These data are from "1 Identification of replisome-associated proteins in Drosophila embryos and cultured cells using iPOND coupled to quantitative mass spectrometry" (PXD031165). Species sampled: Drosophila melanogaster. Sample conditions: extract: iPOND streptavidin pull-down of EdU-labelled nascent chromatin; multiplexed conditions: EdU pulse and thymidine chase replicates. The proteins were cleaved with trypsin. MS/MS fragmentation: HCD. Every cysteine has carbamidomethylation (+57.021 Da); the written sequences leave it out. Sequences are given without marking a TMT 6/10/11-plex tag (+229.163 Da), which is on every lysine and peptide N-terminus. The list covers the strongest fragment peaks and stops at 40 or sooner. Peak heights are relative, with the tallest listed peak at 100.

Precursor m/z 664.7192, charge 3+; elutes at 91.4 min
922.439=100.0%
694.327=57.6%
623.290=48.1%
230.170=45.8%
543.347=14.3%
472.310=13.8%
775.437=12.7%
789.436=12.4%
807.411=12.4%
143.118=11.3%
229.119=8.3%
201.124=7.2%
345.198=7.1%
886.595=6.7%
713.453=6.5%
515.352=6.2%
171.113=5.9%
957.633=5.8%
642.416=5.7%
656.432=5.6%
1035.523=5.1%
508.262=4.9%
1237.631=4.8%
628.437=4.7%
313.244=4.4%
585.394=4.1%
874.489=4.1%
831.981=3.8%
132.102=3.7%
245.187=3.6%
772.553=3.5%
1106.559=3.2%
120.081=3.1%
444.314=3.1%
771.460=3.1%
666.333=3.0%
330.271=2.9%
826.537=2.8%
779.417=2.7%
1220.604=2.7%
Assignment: DYDALDIANKIGII, probability 99%
Elemental formula: C85[13C]8H152N18[15N]2O27 | Calculated mass: 1991.1345 Da | Matched intensity: 88% | Bond coverage: 12 of 13 | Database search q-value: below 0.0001 | Protein match: IP17216p (RpL23a, A1A6X4) | Position in protein: 256-269 | Protein's organism: Drosophila melanogaster | Measured neutral mass: 1991.136 Da
Peak labels: {"y1": 132.102, "y2": 245.187, "y5": 772.553, "y6": 886.595, "y7": 957.633, "b1": 345.198, "b2": 508.262, "b3": 623.290, "b4": 694.327, "b5": 807.411, "b6": 922.439, "b7": 1035.523, "b8": 1106.559, "b9": 1220.604, "b10^2": 789.436, "b12^2": 874.489, "a4": 666.333, "a5": 779.417, "int(IG-CO)": 143.118, "int(IG)": 171.113, "int(LD-CO)": 201.124, "int(LD)": 229.119, "int(NK-CO)": 444.314, "int(NK)": 472.310, "int(ANK)": 543.347, "int(NKI)": 585.394, "int(NKIG)": 642.416, "int(IANK)": 656.432, "whole tag": 230.170}